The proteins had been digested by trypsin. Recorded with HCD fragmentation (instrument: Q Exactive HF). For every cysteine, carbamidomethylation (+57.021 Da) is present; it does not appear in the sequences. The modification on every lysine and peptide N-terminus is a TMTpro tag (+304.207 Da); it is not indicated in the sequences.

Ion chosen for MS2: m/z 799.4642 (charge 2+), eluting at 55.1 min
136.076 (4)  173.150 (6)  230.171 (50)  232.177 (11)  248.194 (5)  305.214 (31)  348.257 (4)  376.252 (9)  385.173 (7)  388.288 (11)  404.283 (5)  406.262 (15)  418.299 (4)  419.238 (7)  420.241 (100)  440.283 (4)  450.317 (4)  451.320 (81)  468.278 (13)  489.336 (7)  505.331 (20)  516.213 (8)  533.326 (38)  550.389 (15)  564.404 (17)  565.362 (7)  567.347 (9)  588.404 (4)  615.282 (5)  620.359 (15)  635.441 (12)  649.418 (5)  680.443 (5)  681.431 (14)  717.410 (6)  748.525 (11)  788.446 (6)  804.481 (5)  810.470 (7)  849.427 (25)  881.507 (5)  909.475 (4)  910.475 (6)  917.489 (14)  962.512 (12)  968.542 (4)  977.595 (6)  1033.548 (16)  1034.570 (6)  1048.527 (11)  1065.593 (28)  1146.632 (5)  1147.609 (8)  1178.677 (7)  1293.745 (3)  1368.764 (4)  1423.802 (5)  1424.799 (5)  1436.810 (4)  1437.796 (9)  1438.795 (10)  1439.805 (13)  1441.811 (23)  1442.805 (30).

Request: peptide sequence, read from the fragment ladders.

The precursor appears at m/z 799.4642 with charge 2+; its neutral mass is 1596.914 Da.

With water plus a proton (19.018) as the starting point, the y ladder from the C-terminus reads:
y1 451.320: +432.302 = K(+304.21)
y2 550.389: +99.069 = V
y3 681.431: +131.042 = M
y4 810.470: +129.039 = E
y5 881.507: +71.037 = A
y6 968.542: +87.035 = S
y7 1065.593: +97.051 = P
y8 1178.677: +113.084 = L/I
From the end of the y ladder to the whole peptide (MH+): 419.24 = D with the terminal +304.21

b ladder, starting at 1.007 for a proton, read from the N-terminus:
b1 420.241: +419.234 = D with the terminal +304.21
b2 533.326: +113.085 = L/I
b4 717.410: +184.084 = a mass that would fit P + S
b5 788.446: +71.036 = A
b6 917.489: +129.043 = E
b7 1048.527: +131.038 = M
b8 1147.609: +99.082 = V
End of the b ladder to MH+ - H2O: 432.30 = K(+304.21)

The peptide assignment is DIPSAEMVK, for which the calculated mass is 1596.904 Da. These steps cannot tell L from I.

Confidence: almost certain, 99%
Identified fragments: 305.214 = cleaved tag | 385.173 = int(PSAE) | 420.241 = b1 | 451.320 = y1 | 505.331 = a2 | 516.213 = int(PSAEM) | 533.326 = b2 | 550.389 = y2 | 615.282 = int(PSAEMV) | 681.431 = y3 | 717.410 = b4 | 788.446 = b5 | 810.470 = y4 | 881.507 = y5 | 917.489 = b6 | 968.542 = y6 | 1048.527 = b7 | 1065.593 = y7 | 1147.609 = b8 | 1178.677 = y8
Probable second peptide in the scan: TVDNDLALK (2+), giving 564.404 = y2 | 620.359 = b3 | 635.441 = y3 | 748.525 = y4 | 849.427 = b5 | 962.512 = b6 | 977.595 = y6 | 1033.548 = b7 | 1146.632 = b8